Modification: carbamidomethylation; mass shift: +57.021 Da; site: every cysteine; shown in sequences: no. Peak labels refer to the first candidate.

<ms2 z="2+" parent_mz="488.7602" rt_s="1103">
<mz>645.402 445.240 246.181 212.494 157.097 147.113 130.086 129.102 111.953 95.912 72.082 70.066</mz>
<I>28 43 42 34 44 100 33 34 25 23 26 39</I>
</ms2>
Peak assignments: 147.113 y1, 246.181 y2, 645.402 y6, 445.240 y8 2+, 129.102 y1-H2O, 130.086 y1-NH3, 157.097 a2, 70.066 imm. P, 72.082 imm. V
Best match: SPM(+15.99)QATVVK (99%)
Modified residues: oxidation on M3; Chemical formula: C41H73N11O14S; Calculated monoisotopic mass: 975.5059 Da; Share of listed intensity explained: 83%; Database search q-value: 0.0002; Observed mass: 975.506 Da; Order not shown by the fragments: P2-M3, Q4-V7

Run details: The sample material stems from Microbacterium sp. Sample conditions: strain: Viu2A. The proteins had been digested by trypsin. The peptides were measured on Q Exactive HF.